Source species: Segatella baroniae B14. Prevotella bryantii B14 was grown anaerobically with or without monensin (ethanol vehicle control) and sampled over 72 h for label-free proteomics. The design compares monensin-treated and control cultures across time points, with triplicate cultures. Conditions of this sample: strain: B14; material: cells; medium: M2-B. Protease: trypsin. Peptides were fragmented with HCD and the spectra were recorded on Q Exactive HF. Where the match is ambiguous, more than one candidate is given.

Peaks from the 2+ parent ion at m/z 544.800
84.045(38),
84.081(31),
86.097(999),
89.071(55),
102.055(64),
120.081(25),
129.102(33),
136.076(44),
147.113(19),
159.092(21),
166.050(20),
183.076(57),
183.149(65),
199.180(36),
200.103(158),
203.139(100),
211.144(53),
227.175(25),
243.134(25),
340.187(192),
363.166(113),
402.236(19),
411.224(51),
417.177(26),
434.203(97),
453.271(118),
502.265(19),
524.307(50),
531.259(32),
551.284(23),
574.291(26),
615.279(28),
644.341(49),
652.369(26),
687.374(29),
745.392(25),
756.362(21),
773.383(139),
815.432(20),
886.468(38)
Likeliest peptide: AQYAPIELIA
Confidence: confident, 99%
Calculated monoisotopic mass: 1087.5914 Da
Explained intensity: 85%
From protein: Putative immunoreactive 43 kDa antigen PG32 (PBR_2501, D8DZE1)
Location: 288-297
Organism: Segatella baroniae
Precursor neutral mass: 1087.585 Da
Cleavage: one end was not made by the enzyme
Order not shown by the fragments: A1-Q2, I9-A10
Annotation:
mz,ion
84.045,imm E-H2O
86.097,imm L/I
102.055,imm E
136.076,imm Y
183.076,b2-NH3
183.149,int(PI-CO)
199.180,int(LI-CO)
200.103,b2
203.139,y2
211.144,int(PI)
227.175,int(LI)
243.134,int(IE)
340.187,int(PIE)
363.166,b3
411.224,int(APIE)
417.177,b4-NH3
434.203,b4
453.271,int(PIEL)
531.259,b5
644.341,b6
745.392,a7
756.362,b7-NH3
773.383,b7
886.468,b8